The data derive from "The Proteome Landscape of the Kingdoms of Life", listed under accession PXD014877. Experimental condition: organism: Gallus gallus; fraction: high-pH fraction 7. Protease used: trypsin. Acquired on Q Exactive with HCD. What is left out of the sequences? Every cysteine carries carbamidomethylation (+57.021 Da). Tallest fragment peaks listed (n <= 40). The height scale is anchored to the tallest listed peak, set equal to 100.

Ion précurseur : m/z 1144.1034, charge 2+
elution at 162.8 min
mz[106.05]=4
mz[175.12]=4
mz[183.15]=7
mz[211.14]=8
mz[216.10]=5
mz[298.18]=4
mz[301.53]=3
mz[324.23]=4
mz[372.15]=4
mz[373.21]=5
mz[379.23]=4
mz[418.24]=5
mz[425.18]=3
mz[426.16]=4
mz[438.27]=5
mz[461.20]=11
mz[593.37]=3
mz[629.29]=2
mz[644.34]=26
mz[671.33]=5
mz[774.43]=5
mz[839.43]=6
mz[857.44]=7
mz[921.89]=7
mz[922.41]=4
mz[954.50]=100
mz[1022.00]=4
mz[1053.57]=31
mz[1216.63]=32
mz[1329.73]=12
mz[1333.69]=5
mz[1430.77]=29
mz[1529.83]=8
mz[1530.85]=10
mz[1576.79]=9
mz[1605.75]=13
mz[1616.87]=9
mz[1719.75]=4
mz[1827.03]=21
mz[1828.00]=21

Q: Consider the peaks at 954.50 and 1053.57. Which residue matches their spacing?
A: Here the gap is 99.07, a match for valine (V) with its residue mass of 99.07.

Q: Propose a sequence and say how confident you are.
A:
1) SSSQAPLSVTLYVPNVPEGSVR, probability 0.99

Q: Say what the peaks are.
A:
y9: 954.50
y11: 1216.63
y10: 1053.57
b14: 1430.77
y6: 644.34
y17: 1827.03
y12: 1329.73
b5: 461.20
y14 isotope: 1530.85
y15: 1616.87
PL internal: 211.14
y14: 1529.83
PL-CO internal: 183.15
b9: 857.44
b9-H2O: 839.43
b13: 1333.69
b7: 671.33
y4: 418.24
SQ internal: 216.10
b4-H2O: 372.15
y1: 175.12
PLS internal: 298.18

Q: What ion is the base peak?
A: The peak at m/z 954.50 is the ion y9, which here means the last 9 residues (PNVPEGSVR), charge 1+.

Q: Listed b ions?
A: b5, b7, b9, b13 and b14.

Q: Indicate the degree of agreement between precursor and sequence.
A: The deviation from the calculated m/z of 1144.1001 is +2.9 ppm.